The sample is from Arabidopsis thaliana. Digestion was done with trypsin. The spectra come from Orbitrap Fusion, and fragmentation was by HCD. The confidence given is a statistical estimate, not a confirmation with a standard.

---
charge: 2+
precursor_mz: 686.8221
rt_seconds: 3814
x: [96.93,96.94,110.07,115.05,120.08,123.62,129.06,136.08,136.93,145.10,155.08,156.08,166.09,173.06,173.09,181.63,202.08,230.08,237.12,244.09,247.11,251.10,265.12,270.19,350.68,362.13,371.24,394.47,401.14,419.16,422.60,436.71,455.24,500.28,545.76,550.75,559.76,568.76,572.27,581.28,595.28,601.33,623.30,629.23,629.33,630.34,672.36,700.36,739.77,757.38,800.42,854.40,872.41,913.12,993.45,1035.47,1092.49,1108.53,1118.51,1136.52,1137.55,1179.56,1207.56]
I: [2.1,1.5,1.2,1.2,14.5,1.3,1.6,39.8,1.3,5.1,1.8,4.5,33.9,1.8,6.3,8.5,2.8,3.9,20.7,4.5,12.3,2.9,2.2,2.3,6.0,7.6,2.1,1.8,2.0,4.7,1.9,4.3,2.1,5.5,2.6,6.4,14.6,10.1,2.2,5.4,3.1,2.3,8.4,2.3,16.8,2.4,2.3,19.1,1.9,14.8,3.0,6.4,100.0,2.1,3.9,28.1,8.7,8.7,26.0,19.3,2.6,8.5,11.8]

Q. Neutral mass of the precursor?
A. 1371.630 Da, calculated as (m/z − 1.00728) × 2.

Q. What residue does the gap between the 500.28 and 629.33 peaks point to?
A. The match is glutamate (E): gap 129.05, residue mass 129.04.

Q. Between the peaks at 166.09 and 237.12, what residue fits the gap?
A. The gap comes to 71.03. The residue that fits is alanine (A), residue mass 71.04.

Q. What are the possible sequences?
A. RLTEEAGDYTAF
Assignment confidence: high
Alternatives: none close

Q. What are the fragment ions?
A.
872.41,b8
136.08,immonium Y
166.09,y1
1035.47,b9
1118.51,b10-18
237.12,y2
1136.52,b10
700.36,b6
629.33,b5
757.38,b7
559.76,b10-18^2+
120.08,immonium F
247.11,internal YT-18
1207.56,b11
568.76,b10^2+
1108.53,a10
1179.56,a11
854.40,b8-18
173.09,internal TA
350.68,b6^2+
500.28,b4
145.10,internal TA-28
244.09,internal AGD
436.71,b8^2+
595.28,b11-18^2+
270.19,b2
601.33,a5
265.12,internal YT
371.24,b3
155.08,internal TA-18
173.06,internal GD
129.06,internal AG

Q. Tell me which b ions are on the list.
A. b2, b3, b4, b5, b6, b7, b8, b9, b10 and b11.